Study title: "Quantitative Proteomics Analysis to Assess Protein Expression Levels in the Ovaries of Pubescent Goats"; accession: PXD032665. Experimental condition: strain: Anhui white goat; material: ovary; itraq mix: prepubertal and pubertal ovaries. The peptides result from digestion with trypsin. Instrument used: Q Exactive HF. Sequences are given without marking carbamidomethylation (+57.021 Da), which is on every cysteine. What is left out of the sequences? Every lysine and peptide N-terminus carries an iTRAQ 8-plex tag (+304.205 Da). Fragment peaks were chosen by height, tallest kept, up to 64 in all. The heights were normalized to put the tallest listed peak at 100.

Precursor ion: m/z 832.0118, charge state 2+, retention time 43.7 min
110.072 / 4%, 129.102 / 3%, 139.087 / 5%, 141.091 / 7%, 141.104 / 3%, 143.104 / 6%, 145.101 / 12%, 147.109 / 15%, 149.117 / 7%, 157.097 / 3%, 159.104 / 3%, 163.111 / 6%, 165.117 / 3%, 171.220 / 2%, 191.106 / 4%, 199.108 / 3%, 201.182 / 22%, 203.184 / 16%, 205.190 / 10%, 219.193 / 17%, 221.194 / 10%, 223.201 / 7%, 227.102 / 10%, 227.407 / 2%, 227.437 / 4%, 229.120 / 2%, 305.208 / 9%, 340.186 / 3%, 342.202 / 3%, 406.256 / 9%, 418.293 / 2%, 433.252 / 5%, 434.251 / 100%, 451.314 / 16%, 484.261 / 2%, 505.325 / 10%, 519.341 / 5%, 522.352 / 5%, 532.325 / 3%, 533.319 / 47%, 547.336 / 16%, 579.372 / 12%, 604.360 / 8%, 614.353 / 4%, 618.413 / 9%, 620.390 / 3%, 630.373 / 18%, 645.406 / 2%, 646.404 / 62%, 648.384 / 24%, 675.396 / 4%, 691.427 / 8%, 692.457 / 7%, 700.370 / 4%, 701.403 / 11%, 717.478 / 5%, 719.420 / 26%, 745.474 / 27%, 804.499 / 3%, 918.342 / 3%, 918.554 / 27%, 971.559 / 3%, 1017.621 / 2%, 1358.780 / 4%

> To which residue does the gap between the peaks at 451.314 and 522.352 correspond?
The two peaks differ by 71.038; this matches alanine (A), residue mass 71.037.

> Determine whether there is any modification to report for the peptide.
The answer is no.

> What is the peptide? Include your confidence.
1. EVLVPEIGAK, 99%

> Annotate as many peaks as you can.
199.11 is internal PE-CO | 227.10 is internal PE | 305.21 is intact tag | 340.19 is internal PEI | 406.26 is a1 | 434.25 is b1 | 451.31 is y1 | 505.33 is a2 | 522.35 is y2 | 533.32 is b2 | 579.37 is y3 | 618.41 is a3 | 646.40 is b3 | 692.46 is y4 | 717.48 is a4 | 745.47 is b4 | 918.55 is y6 | 971.56 is b6 | 1017.62 is y7

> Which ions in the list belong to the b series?
b1, b2, b3, b4 and b6.

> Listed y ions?
y1, y2, y3, y4, y6 and y7.